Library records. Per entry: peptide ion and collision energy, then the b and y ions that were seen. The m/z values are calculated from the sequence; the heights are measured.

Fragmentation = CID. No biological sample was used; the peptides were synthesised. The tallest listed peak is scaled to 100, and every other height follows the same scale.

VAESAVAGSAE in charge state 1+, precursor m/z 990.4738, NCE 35
434.188 7 y5
458.225 12 b5
533.257 16 y6
557.293 40 b6
604.294 5 y7
628.330 49 b7
685.352 33 b8
691.326 11 y8
772.384 68 b9
820.368 9 y9
843.421 100 b10

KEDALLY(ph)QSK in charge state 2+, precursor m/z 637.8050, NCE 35
234.145 9 y2
258.145 13 b2
335.692 1 b6^2+
359.662 7 y5^2+
362.203 6 y3
373.172 18 b3
416.204 4 y6^2+
444.209 9 b4
451.723 3 y7^2+
457.207 3 b7^2+
509.236 8 y8^2+
521.236 6 b8^2+
557.293 21 b5
564.752 15 b9^2+
605.233 100 y4
670.377 20 b6
718.317 33 y5
831.401 31 y6
902.438 35 y7
913.407 12 b7
1017.465 33 y8
1041.465 10 b8
1128.497 32 b9
1146.508 19 y9

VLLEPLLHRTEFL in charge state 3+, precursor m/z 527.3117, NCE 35
213.160 5 b2
563.324 6 y9^2+
627.846 3 y10^2+
684.388 100 y11^2+
740.930 7 y12^2+

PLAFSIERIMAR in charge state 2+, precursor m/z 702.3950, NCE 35
211.144 20 b2
246.156 7 y2
282.181 57 b3
377.197 18 y3
388.216 5 y6^2+
429.250 23 b4
444.758 3 y7^2+
457.758 15 b8^2+
488.274 25 y8^2+
490.281 64 y4
514.300 14 b9^2+
516.282 17 b5
561.808 18 y9^2+
579.821 10 b10^2+
597.327 51 y10^2+
615.339 15 b11^2+
629.366 70 b6
646.382 100 y5
653.869 23 y11^2+
758.408 69 b7
775.424 16 y6
888.508 8 y7
914.509 36 b8
975.540 18 y8
1027.594 18 b9
1122.609 6 y9
1158.634 24 b10
1193.646 7 y10
1229.671 92 b11

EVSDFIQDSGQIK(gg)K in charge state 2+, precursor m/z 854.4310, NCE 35
389.251 44 y2
431.177 10 b4
445.241 8 y7^2+
502.335 20 y3
509.270 1 y8^2+
565.812 11 y9^2+
578.246 13 b5
630.393 7 y4
639.346 29 y10^2+
687.415 37 y5
691.330 28 b6
696.859 10 y11^2+
740.376 57 y12^2+
774.447 68 y6
781.378 28 b13^2+
789.910 29 y13^2+
819.388 26 b7
889.474 74 y7
934.415 15 b8
1017.532 100 y8
1021.447 11 b9
1078.469 9 b10
1130.616 46 y9
1206.527 12 b11
1277.685 22 y10
1319.611 10 b12
1392.712 8 y11
1479.744 9 y12
1561.749 20 b13

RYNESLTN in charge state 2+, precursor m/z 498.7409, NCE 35
234.108 45 y2
347.193 6 y3
382.190 3 b6^2+
432.714 28 b7^2+
434.215 14 b3
563.267 16 y5
650.289 9 b5
677.310 1 y6
763.373 90 b6
864.421 100 b7

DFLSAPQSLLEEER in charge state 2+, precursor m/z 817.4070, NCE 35
263.103 5 b2
304.162 2 y2
376.187 5 b3
433.204 4 y3
463.219 4 b4
534.256 11 b5
550.783 5 y9^2+
562.247 9 y4
586.301 3 y10^2+
629.817 3 y11^2+
675.331 10 y5
686.359 15 y12^2+
759.367 3 b7
788.415 7 y6
846.399 1 b8
875.447 6 y7
959.483 5 b9
1003.505 1 y8
1072.567 5 b10
1100.558 100 y9
1171.595 16 y10
1201.610 3 b11
1258.627 19 y11
1330.652 1 b12
1459.695 2 b13

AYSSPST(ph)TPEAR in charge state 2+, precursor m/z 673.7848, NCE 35
235.108 11 b2
246.156 15 y2
322.140 9 b3
375.199 1 y3
409.172 6 b4
469.703 61 y8^2+
472.251 82 y4
506.225 2 b5
513.219 37 y9^2+
556.735 100 y10^2+
573.299 20 y5
593.257 9 b6
638.266 16 y11^2+
754.313 3 y6
774.271 2 b7
841.345 8 y7
875.318 7 b8
938.398 74 y8
1025.430 21 y9
1101.414 2 b10
1112.462 17 y10
1172.451 2 b11